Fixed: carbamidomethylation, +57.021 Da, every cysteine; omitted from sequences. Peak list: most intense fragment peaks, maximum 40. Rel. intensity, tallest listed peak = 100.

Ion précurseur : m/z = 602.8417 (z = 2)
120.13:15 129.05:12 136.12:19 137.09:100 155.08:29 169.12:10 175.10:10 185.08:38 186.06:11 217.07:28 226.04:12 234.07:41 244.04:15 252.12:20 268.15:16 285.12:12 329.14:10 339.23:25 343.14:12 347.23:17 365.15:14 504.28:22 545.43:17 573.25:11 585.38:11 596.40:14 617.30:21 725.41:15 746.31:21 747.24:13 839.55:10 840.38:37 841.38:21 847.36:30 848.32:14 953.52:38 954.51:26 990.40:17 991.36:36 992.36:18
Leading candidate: DK(+8)LDETGVALK(+8) (99%)
Error: +0.6 ppm
Share of listed intensity explained: 50%
Cleavages seen: 8 of 10
From protein: DNA topoisomerase 2-beta (TOP2B, Q02880)
Measured neutral mass: 1203.669 Da
Fragment matches: {"155.08": "y1 +K(+8)", "268.15": "y2 +L", "339.23": "y3 +A", "596.40": "y6 +TGV", "725.41": "y7 +E", "840.38": "y8 +D", "953.52": "y9 +L", "545.43": "y10(2+) +K(+8)", "252.12": "b2 +DK(+8)", "365.15": "b3 +L", "137.09": "y1-18", "234.07": "b2-18", "347.23": "b3-18", "841.38": "y8 13C", "954.51": "y9 13C"}

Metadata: Sample organism: Homo sapiens. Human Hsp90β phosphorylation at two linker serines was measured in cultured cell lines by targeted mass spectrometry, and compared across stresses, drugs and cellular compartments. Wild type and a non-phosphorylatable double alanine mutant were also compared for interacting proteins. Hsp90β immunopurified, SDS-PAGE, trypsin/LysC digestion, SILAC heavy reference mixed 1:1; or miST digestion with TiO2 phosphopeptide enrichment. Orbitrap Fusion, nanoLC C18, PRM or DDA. The instrument was Orbitrap Fusion. The fragment scans are low resolution (about ±0.5 m/z).